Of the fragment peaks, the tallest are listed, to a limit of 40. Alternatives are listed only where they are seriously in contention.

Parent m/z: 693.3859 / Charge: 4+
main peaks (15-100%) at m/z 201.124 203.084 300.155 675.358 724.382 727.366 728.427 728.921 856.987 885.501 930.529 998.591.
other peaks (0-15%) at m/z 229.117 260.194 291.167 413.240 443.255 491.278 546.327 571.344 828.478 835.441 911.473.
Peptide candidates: {"ALDLQADLAFGSLTLDKLPIESAQLK": "90%"}
PTMs: none | Elemental formula: C125H208N30O40 | Calculated mass: 2769.5164 Da | Precursor error: -0.7 ppm | Matched intensity: 81% | Backbone bonds with an ion: 12 of 25 | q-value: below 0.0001 | Order not shown by the fragments: A1-D3, Q5-D7, L8-A9, S12-L13, T14-K17, P19-I20, S22-Q24, L25-K26
Assignments: 201.124 (int. SL) | 229.117 (int. LD) | 260.194 (y2+) | 300.155 (b3+) | 413.240 (b4+) | 443.255 (y8++) | 491.278 (y9-NH3++) | 546.327 (y5+) | 675.358 (y6+) | 727.366 (b7+) | 728.427 (y13++) | 828.478 (y15++) | 856.987 (y16++) | 885.501 (y8+) | 911.473 (b9+) | 930.529 (y17++) | 998.591 (y9+)

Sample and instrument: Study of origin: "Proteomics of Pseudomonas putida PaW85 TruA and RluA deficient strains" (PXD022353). The sample derives from Pseudomonas putida KT2440. Experimental condition: strain: PaW85 (KT2440 isogenic); material: whole cells; genotype: wild type; medium: M9 glucose + casamino acids; time: mid-log phase. The protein sample was treated with trypsin for digestion. Instrument = LTQ Orbitrap XL.